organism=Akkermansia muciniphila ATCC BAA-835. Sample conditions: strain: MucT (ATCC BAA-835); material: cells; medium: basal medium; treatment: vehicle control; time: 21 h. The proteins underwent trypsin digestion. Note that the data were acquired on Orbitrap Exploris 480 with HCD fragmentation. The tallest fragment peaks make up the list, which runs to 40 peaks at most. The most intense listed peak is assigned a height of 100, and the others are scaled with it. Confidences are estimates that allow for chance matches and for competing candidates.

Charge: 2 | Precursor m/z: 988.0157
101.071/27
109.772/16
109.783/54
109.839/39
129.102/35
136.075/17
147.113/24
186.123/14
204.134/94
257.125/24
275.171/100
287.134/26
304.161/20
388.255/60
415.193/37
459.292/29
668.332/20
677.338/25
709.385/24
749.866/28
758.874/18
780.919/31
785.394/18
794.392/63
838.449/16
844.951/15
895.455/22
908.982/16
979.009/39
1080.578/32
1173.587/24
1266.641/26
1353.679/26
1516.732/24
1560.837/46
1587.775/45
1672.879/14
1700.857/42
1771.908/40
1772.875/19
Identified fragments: 101.071: imm. Q, 129.102: y1-H2O, 136.075: imm. Y, 147.113: y1, 186.123: y2-H2O, 204.134: y2, 257.125: internal-QQ, 275.171: y3, 287.134: b3, 388.255: y4, 415.193: b4, 459.292: y5, 668.332: b13-H2O^2, 677.338: b13^2, 709.385: y7, 749.866: b14-H2O^2, 758.874: b14^2, 780.919: y15^2, 785.394: b15-H2O^2, 794.392: b15^2, 838.449: b8, 844.951: y16^2, 895.455: y9, 908.982: y17^2, 979.009: prec-H2O^2, 1080.578: b10, 1266.641: b12, 1353.679: b13, 1516.732: b14, 1560.837: y15, 1587.775: b15, 1700.857: b16, 1771.908: b17
Interpretation: SAQQPAVRLEGESYALAGK
Assignment confidence: confident, 99%
Elemental formula: C85H139N25O29 | Theoretical neutral mass: 1974.0171 Da | Intensity explained: 86% | Bonds covered: 12 of 18 | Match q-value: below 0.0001 | Protein: Carboxynorspermidine/carboxyspermidine decarboxylase (Amuc_1657, B2UM32) | Residues: 297-315 | Species: Akkermansia muciniphila | Order not shown by the fragments: S1-A2, P5-R8, L9-E10, G11-E12